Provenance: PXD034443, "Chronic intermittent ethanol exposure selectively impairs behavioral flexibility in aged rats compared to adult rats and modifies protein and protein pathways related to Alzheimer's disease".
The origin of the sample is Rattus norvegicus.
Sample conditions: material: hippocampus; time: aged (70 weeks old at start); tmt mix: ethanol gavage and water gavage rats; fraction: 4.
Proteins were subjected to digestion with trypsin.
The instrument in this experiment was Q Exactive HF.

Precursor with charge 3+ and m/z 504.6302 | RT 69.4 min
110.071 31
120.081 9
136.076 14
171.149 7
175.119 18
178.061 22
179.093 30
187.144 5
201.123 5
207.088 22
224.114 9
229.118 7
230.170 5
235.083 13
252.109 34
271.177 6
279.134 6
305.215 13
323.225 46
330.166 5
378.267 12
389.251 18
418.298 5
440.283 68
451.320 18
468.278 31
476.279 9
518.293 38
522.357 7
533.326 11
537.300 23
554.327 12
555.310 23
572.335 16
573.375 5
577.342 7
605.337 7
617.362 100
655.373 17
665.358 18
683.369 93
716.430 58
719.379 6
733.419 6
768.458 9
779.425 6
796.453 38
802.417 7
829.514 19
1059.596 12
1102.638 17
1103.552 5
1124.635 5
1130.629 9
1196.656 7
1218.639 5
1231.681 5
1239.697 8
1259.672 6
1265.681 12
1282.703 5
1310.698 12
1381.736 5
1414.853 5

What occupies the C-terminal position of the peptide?
Arginine, i.e. R.

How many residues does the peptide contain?
10 residues long.

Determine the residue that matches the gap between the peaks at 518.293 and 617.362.
That is a gap of 99.069, so it matches valine (V) (residue mass 99.068).

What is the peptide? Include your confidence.
[TMTpro]-YSQLVVETIR
Match confidence: 99%

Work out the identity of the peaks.
y1 175.12
y3 389.25
y4 518.29
y5 617.36
y6 716.43
y7 829.51
b1 468.28
b2 555.31
b3 683.37
b4 796.45
y2-NH3 271.18
b2-H2O 537.30
b3-H2O 665.36
b4-NH3 779.43
a1 440.28
a3 655.37
a4 768.46
int. VE-CO 201.12
int. VE 229.12
int. VET 330.17
imm. Y 136.08
tag ion 305.22

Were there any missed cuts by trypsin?
Count: 0.

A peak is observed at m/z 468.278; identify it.
It is b1 at m/z 468.278: the first residue (Y), charge 1+.